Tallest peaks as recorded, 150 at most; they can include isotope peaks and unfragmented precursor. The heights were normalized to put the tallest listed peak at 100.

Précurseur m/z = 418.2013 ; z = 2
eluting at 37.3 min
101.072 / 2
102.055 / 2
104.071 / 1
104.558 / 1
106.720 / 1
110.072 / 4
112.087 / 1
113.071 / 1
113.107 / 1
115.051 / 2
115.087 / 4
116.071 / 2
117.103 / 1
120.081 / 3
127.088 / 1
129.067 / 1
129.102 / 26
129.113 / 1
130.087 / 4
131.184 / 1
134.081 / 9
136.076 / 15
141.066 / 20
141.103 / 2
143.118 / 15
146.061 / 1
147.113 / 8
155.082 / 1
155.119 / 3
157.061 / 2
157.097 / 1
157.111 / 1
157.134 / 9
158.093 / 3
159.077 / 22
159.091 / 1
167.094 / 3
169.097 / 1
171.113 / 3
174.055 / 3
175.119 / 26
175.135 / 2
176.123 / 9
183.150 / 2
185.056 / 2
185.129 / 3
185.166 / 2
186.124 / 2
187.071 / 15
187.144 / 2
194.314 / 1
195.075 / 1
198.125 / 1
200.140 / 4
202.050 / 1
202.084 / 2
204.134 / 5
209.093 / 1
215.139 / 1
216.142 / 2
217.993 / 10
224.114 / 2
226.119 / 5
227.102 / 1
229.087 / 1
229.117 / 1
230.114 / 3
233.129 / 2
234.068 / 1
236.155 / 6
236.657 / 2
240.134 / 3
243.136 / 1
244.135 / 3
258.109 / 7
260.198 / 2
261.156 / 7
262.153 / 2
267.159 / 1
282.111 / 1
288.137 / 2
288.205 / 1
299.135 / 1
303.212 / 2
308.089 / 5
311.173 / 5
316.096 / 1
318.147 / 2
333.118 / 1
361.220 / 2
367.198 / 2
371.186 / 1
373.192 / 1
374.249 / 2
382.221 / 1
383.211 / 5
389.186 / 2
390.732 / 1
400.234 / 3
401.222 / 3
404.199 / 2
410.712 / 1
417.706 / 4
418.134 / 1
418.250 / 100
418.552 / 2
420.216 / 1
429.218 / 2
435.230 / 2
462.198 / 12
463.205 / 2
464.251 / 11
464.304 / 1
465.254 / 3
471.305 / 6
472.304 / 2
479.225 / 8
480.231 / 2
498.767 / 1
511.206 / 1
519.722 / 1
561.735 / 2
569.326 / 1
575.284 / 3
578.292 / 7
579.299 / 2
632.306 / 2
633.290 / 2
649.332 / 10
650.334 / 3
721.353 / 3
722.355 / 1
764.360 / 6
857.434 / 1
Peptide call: ADAVW[+31.9898]NK - high
Calculated mass: 834.3872 Da
Mass error: +1.0 ppm
Explained intensity: 25%
Bond coverage: 6 of 6
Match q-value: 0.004
Protein: Leucine-rich PPR motif-containing protein, mitochondrial (LRPPRC, P42704)
Observed mass: 834.388 Da
Fragment assignments:
mz,ion
129.102,y1-18
130.087,y1-17
147.113,y1
159.077,a2
159.091,immonium W
187.071,b2
230.114,a3
258.109,b3
261.156,y2
462.198,y3-17
463.205,y3-17+i
479.225,y3
480.231,y3+i
578.292,y4
579.299,y4+i
632.306,y5-17
649.332,y5
650.334,y5+i
764.360,y6

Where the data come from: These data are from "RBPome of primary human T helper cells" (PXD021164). Source organism: Homo sapiens. UV crosslinking, oligo-dT capture, RNase A elution, acetone precipitation, urea denaturation, reduction/alkylation, Lys-C/trypsin digestion, C18 StageTip; EASY-nLC 1000, 50 cm C18 column, 100-min gradient, Q Exactive HF-X, DDA top 12 HCD, positive mode. Protease: trypsin. Precursors were fragmented using HCD.